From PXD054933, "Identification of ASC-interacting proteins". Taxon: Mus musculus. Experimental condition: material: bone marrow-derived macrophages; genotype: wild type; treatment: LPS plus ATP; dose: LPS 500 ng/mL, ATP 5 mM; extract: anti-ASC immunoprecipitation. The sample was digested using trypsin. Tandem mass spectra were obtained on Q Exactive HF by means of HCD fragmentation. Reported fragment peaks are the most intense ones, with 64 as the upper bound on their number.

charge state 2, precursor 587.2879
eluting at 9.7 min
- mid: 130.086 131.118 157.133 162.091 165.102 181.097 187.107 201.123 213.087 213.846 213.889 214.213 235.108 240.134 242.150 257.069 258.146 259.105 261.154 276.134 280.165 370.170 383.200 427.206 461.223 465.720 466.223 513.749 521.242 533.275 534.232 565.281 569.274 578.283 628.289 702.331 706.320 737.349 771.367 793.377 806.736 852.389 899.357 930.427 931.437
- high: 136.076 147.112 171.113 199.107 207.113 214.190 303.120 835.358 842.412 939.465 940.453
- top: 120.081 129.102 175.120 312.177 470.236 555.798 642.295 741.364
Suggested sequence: FSPTVSQDHR (prob. 99%)
Molecular formula: C50H76N16O17 | Precursor mass error: +3.2 ppm | Bonds covered: 8 of 9 | Protein: E3 ubiquitin-protein ligase RNF213 (Rnf213, E9Q555) | Location: 3993-4002 | Observed mass: 1172.561 Da
Peak labels: y2 at 312.18, immonium F at 120.08, y8 2+ at 470.24, y5 at 642.30, y6 at 741.36, y1 at 175.12, y8 at 939.47, y7 at 842.41, a2 at 207.11, prec-H2O 2+ at 578.28, int. PTVSQD at 628.29, y3 at 427.21, y9 2+ at 513.75, b2 at 235.11